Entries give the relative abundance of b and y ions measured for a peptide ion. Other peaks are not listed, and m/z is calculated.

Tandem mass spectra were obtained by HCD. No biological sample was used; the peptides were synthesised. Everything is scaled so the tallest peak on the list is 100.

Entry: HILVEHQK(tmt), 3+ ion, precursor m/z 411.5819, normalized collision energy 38
251.150 (57) b2
321.200 (48) y3^2+
364.234 (24) b3
376.276 (100) y1
385.722 (5) y4^2+
435.256 (7) y5^2+
463.303 (14) b4
491.798 (10) y6^2+
504.334 (99) y2
592.345 (11) b5
641.393 (21) y3
770.436 (10) y4
869.504 (5) y5

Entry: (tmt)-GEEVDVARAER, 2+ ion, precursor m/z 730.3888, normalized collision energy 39
175.119 (55) y1
287.192 (14) b1
304.162 (6) y2
351.206 (4) y6^2+
375.199 (13) y3
416.234 (21) b2
543.293 (14) b8^2+
545.277 (50) b3
643.333 (11) b10^2+
644.345 (16) b4
701.405 (14) y6
759.372 (100) b5
858.441 (20) b6
929.478 (14) b7
1044.543 (2) y9
1085.579 (2) b8

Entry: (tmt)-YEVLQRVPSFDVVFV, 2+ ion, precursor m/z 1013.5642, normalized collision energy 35
265.155 (7) y2
393.234 (6) b1
522.276 (9) b2
559.332 (3) b7^2+
621.345 (7) b3
724.909 (3) b10^2+
734.429 (6) b4
782.422 (100) b11^2+
831.956 (29) b12^2+
862.487 (3) b5
881.490 (21) b13^2+
955.025 (4) b14^2+
1018.588 (4) b6
1117.657 (2) b7
1292.700 (2) y11
1405.784 (4) y12
1504.852 (2) y13
1563.837 (7) b11
1761.974 (2) b13

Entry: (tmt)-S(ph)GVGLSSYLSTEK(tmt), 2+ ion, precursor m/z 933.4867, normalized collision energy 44
376.276 (100) y1
397.169 (25) b1
454.190 (5) b2
505.318 (36) y2
553.258 (12) b3
606.366 (26) y3
610.280 (10) b4
693.398 (42) y4
723.364 (3) b5
806.482 (16) y5
969.545 (8) y6
1056.578 (8) y7
1143.609 (8) y8
1313.715 (4) y10

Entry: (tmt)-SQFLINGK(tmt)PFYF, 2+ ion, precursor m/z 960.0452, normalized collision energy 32
317.202 (11) b1
329.150 (7) y2
445.261 (19) b2
573.271 (16) y4
592.329 (28) b3
673.913 (100) b8^2+
705.413 (45) b4
722.440 (6) b9^2+
795.974 (51) b10^2+
818.497 (34) b5
877.506 (85) b11^2+
930.529 (9) y5
932.540 (23) b6
987.550 (22) y6
989.562 (9) b7
1101.593 (36) y7
1214.677 (22) y8
1327.761 (17) y9
1346.820 (19) b8
1474.830 (11) y10
1602.888 (7) y11